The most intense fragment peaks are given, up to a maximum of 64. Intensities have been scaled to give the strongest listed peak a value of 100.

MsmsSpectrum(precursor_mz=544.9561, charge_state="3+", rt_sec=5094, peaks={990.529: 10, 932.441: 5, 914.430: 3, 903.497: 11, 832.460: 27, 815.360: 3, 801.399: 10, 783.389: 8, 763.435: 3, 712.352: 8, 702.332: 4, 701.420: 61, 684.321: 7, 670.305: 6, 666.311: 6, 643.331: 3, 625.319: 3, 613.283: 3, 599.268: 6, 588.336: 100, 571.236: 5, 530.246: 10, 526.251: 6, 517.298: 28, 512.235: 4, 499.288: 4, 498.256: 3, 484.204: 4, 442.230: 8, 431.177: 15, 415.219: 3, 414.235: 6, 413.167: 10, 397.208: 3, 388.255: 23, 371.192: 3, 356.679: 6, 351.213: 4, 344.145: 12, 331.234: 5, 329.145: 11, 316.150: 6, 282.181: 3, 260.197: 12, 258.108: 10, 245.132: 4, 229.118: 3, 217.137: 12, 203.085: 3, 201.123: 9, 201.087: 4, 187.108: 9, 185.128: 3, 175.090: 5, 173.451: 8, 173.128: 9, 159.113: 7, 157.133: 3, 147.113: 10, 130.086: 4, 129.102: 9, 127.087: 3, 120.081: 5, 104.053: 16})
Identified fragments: y1 +K at 147.113, y2 +L at 260.197, y3 +A at 331.234, y4 +G at 388.255, y5 +E at 517.298, y6 +A at 588.336, y7 +I at 701.420, y7++ at 351.213, y8 +M at 832.460, y9 +A at 903.497, y10 +S at 990.529, b2 +VS at 187.108, b4 +LD at 415.219, b5 +D at 530.246, b6 +L at 643.331, b8 +SA at 801.399, b9 +M at 932.441, y1-H2O at 129.102, y1-NH3 at 130.086, y5-H2O at 499.288, b3-H2O at 282.181, b4-H2O at 397.208, b5-H2O at 512.235, b6-H2O at 625.319, b7-H2O at 712.352, b8-H2O at 783.389, b9-H2O at 914.430, a2 at 159.113, internal IA-CO at 157.133, internal SL-CO at 173.128, internal AM-CO at 175.090, internal IA at 185.128, internal AE at 201.087, internal SL at 201.123, internal AM at 203.085, internal MI-CO at 217.137, internal LD at 229.118, internal MI at 245.132, internal AEG at 258.108, internal SLD at 316.150, internal AEGA at 329.145, internal LDD at 344.145, internal IAEG at 371.192, internal SLDD at 431.177, immonium M at 104.053
Best hit: VSLDDLSAMIAEGALK
Match probability: 0.99
Modified residues: none | Chemical formula: C70H121N17O25S | Theoretical neutral mass: 1631.8440 Da | Error: +1.5 ppm | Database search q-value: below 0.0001 | Source protein: Translation initiation factor IF-2 (infB, A0AA86AJJ8) | Residues: 667-682 | Taxon: Sulfurospirillum multivorans

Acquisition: The study's record names Sulfurospirillum multivorans and Sulfurospirillum cavolei NBRC 109482. Sample conditions: material: cells; extract: crude extract, short SDS gel cleanup. The protease used was trypsin. Acquisition details: instrument Orbitrap Fusion, fragmentation HCD.